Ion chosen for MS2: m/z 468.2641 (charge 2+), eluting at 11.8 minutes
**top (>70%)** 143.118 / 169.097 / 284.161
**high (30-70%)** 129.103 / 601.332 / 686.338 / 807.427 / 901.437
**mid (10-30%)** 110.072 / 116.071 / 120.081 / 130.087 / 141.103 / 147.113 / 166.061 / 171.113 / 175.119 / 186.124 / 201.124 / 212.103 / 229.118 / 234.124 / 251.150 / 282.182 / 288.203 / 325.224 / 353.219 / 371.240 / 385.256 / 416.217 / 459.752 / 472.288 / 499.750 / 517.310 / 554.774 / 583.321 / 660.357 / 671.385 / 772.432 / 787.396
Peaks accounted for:
129.103 y1-18
807.427 y7
660.357 y6
120.081 imm. F
201.124 y2-17
147.113 y1
459.752 parent-17^2+
130.087 y1-17
Top hit: KFAEEIAK (90%)
Molecular formula: C43H70N10O13; Explained intensity: 20%; Cleavages seen: 3 of 7; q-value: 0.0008; Protein's organism: Danio rerio; Observed mass: 934.514 Da; Order not shown by the fragments: A3-A7

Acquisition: Species of origin: Danio rerio. The proteins underwent trypsin digestion. Precursors were fragmented using HCD; instrument: Q Exactive HF.